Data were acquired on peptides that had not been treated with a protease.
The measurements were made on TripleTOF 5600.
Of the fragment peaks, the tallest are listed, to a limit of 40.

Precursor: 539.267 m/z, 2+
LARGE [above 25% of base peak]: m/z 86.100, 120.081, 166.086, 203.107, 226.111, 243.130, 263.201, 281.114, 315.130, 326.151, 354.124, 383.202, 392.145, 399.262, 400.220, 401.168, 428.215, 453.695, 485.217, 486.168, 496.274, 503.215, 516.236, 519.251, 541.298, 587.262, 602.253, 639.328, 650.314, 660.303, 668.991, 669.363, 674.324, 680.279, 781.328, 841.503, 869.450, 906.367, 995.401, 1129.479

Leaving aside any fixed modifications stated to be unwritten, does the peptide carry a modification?
No reportable modification.

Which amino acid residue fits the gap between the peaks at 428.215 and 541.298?
Between the peaks lies a gap of 113.083, matching leucine or isoleucine (L/I), for which the residue mass is 113.084.

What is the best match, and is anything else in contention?
- AENILQQDF, 0.99

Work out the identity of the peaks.
166.09 -> y1, 281.11 -> y2, 650.31 -> y5, 315.13 -> b3, 428.22 -> b4, 541.30 -> b5, 669.36 -> b6, 392.15 -> y3-NH3, 400.22 -> a4, 120.08 -> immonium F